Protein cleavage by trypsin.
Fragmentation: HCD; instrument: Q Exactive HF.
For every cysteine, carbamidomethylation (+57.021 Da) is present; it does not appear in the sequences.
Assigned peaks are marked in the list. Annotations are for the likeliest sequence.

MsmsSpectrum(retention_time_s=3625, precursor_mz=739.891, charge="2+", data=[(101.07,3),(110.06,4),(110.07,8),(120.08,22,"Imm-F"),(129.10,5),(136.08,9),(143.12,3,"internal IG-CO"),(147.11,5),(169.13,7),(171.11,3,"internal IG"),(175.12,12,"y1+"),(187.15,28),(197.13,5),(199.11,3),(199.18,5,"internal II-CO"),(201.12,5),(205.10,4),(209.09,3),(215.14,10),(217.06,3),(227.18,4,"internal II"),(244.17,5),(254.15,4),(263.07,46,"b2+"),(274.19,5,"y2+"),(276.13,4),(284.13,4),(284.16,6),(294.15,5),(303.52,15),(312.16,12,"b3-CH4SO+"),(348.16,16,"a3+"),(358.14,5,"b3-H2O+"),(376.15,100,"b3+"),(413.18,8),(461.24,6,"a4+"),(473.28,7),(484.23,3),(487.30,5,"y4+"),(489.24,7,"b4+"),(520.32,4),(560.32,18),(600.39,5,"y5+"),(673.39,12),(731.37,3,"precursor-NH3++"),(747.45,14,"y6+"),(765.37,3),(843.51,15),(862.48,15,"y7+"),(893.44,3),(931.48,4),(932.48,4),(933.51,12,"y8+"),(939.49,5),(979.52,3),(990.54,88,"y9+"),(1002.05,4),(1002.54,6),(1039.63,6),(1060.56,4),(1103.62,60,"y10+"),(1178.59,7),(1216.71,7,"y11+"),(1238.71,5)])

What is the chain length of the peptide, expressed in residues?
Its length is 13 residues.

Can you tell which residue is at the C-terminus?
It is arginine (R).

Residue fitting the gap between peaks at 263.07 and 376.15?
A gap of 113.08 fits leucine or isoleucine (L/I), residue mass 113.08.

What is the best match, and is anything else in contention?
M(ox)DIIGADFLNVVR (0.99)

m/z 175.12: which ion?
For m/z 175.12, the assignment is y1+: the last residue (R), charge 1+.

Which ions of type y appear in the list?
y1, y2, y4, y5, y6, y7, y8, y9, y10 and y11.

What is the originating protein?
Elongation factor G (fusA, A0ABT6T972, Cohnella hashimotonis), residues 137 to 149.

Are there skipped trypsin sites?
Zero missed sites.